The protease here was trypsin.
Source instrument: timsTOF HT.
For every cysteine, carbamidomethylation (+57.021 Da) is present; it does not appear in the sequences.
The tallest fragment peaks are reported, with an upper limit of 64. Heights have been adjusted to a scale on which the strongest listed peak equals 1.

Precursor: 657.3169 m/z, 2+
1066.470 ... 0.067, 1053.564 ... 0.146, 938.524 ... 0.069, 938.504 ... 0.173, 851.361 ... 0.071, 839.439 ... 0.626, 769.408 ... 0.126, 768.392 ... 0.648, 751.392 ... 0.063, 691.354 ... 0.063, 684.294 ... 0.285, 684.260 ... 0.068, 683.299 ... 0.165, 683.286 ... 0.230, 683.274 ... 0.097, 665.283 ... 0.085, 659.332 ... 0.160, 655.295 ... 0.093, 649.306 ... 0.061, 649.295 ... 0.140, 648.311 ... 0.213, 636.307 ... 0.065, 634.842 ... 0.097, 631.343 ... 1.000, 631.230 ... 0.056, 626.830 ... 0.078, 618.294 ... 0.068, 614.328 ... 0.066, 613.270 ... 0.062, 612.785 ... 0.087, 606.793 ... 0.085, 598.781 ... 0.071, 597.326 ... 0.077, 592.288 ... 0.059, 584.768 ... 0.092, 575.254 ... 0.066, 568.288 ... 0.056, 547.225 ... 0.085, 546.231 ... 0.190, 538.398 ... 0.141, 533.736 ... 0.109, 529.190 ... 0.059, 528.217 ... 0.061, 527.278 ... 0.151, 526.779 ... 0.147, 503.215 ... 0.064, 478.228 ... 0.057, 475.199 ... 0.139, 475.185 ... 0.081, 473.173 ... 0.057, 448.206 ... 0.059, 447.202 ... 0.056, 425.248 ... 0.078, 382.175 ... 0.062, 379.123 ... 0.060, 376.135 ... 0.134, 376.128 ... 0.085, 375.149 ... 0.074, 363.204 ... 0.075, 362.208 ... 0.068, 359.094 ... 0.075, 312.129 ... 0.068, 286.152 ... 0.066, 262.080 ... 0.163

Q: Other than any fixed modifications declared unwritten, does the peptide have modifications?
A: Negative.

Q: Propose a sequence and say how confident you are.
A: TCNVAHPATNTK - 0.99

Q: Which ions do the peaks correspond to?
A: y3 at 362.208; y6 at 631.343; y7 at 768.392; y8 at 839.439; y9 at 938.504; y10^2 at 526.779; y11^2 at 606.793; b3 at 376.128; b4 at 475.199; b5 at 546.231; b6 at 683.299; b10 at 1066.470; b10^2 at 533.736; b5-18 at 528.217; b6-18 at 665.283; b11-18^2 at 575.254; a4 at 447.202; a6 at 655.295; precursor-18^2 at 648.311; y10^2 M+1 at 527.278